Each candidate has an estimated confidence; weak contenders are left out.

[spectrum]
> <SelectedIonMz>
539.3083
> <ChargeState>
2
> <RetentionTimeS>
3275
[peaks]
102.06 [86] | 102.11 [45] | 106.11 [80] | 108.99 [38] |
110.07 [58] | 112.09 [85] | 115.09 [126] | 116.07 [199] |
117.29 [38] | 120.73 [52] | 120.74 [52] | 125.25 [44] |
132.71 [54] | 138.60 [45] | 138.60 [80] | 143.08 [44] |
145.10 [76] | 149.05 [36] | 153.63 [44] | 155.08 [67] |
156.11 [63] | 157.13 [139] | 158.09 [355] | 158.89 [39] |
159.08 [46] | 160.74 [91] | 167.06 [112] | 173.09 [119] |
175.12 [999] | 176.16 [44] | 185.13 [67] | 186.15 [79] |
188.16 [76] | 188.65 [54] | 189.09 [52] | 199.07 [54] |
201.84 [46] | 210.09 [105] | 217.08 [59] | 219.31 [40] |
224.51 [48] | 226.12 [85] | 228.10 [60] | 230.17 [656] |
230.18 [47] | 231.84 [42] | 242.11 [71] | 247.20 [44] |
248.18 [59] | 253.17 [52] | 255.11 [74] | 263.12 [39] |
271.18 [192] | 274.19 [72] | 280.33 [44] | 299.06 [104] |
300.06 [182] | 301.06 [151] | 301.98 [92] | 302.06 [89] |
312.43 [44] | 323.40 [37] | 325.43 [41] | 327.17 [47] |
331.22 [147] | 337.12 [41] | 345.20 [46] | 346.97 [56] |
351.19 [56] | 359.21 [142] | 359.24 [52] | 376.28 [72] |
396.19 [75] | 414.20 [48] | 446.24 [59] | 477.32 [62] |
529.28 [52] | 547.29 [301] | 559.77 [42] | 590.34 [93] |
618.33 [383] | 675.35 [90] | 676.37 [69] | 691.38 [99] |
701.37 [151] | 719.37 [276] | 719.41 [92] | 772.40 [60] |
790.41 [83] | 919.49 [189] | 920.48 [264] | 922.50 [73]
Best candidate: [+229.1629]-ESTATALR
Reliability: confident, 98%
Mass error: -0.8 ppm; Bond coverage: 7 of 7; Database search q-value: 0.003; Source protein: Paired amphipathic helix protein Sin3a (Sin3A, A0A0B4K765); Taxon: Drosophila melanogaster
Assigned peaks:
175.12: y1 +R
359.24: y3 +AL
719.41: y7
359.21: b1 +[+229.1629]-E
446.24: b2 +S
547.29: b3 +T
618.33: b4 +A
719.37: b5 +T
790.41: b6 +A
158.09: y1-17
271.18: y2-17
529.28: b3-18
701.37: b5-18
772.40: b6-18
331.22: a1
590.34: a4
691.38: a5
102.06: imm(E)
112.09: imm(R-17)
230.17: intact tag

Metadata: The sample material stems from Drosophila melanogaster. Enzyme used for proteolysis: trypsin. Fragmentation was done with HCD.